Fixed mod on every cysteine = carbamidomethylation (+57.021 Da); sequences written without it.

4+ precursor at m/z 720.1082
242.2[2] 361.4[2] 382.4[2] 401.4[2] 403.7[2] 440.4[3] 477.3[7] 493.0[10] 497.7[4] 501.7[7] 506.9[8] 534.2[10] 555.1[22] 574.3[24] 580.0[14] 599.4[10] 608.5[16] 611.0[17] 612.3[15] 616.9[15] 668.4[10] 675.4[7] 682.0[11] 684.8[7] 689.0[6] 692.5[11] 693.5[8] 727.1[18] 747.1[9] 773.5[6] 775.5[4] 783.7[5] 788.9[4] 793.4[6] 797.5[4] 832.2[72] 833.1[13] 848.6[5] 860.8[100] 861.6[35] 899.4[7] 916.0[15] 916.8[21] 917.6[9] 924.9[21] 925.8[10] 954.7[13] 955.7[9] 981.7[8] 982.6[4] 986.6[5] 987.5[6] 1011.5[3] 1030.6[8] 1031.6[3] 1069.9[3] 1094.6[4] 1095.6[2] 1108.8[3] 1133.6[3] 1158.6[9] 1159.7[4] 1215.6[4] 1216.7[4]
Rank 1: GSIDREDGSLQGPIGNQHIYQPVGKPD - 90%
Modified residues: none | Chemical formula: C123H193N37O43 | Error: -0.6 ppm | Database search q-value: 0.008 | Peptide ends: one end was not made by the enzyme
Ion assignments:
m/z 860.8: y16^2
m/z 832.2: y15^2
m/z 574.3: y16^3
m/z 555.1: y15^3
m/z 924.9: y17^2
m/z 727.1: y13^2
m/z 608.5: b12^2
m/z 612.3: y6
m/z 616.9: y17^3
m/z 580.0: b11^2
m/z 1158.6: b11
m/z 1030.6: b10
m/z 899.4: b9-18
m/z 773.5: b7
m/z 1159.7: b11 13C
m/z 1215.6: b12
m/z 1133.6: b21^2
m/z 1031.6: b10 13C

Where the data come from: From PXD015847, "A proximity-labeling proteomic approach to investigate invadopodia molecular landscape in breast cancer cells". The sample was obtained from Homo sapiens. Digestion: trypsin. MS used: LTQ Orbitrap Velos. Low-resolution MS/MS; allow 0.5 m/z on fragment masses.